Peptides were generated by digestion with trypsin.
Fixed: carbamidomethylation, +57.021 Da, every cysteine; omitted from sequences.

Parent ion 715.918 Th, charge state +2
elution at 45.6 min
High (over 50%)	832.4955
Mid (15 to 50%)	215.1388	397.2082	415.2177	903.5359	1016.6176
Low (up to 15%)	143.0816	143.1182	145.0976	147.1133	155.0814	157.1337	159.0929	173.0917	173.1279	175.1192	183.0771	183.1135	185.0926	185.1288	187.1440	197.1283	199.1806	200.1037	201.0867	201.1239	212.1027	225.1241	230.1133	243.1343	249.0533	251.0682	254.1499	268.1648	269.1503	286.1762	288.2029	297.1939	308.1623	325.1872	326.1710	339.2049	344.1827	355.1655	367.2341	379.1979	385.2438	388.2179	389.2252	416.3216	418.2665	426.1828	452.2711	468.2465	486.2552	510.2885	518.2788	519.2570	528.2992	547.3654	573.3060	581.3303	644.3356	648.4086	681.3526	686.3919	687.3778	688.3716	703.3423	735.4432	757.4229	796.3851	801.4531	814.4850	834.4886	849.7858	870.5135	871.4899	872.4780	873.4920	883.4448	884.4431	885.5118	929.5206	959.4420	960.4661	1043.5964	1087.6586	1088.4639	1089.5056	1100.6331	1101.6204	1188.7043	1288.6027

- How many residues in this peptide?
  The peptide is 13 residues long.

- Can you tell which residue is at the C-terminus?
  K = lysine.

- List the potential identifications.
  EITALAPSIM[+15.9949]KIK
Confidence: 0.99

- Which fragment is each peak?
  145.0976 int(TA-28) | 147.1133 y1 | 155.0814 int(TA-18) | 157.1337 int(AL-28) | 173.0917 int(TA) | 173.1279 int(SI-28) | 183.1135 int(SI-18) | 185.0926 int(PS) | 185.1288 int(AL) | 201.1239 int(SI) | 215.1388 a2 | 225.1241 b2-18 | 243.1343 b2 | 268.1648 int(ITA-18) | 286.1762 int(ITA) | 326.1710 b3-18 | 344.1827 b3 | 389.2252 int(IM[+15.9949]K) | 397.2082 b4-18 | 415.2177 b4 | 452.2711 y8(2+) | 510.2885 b5-18 | 528.2992 b5 | 573.3060 int(PSIM[+15.9949]K) | 581.3303 b6-18 | 648.4086 y5 | 686.3919 int(PSIM[+15.9949]KI) | 735.4432 y6 | 814.4850 y7-18 | 832.4955 y7 | 903.5359 y8 | 1016.6176 y9 | 1087.6586 y10 | 1188.7043 y11

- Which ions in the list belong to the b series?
  b2, b3, b4 and b5.

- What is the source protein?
  Putative beta-actin-like protein 3 (POTEKP, Q9BYX7), residues 316 to 328.

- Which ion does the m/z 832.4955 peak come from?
  That peak, m/z 832.4955, is y7: the last 7 residues (PSIMKIK), charge 1+.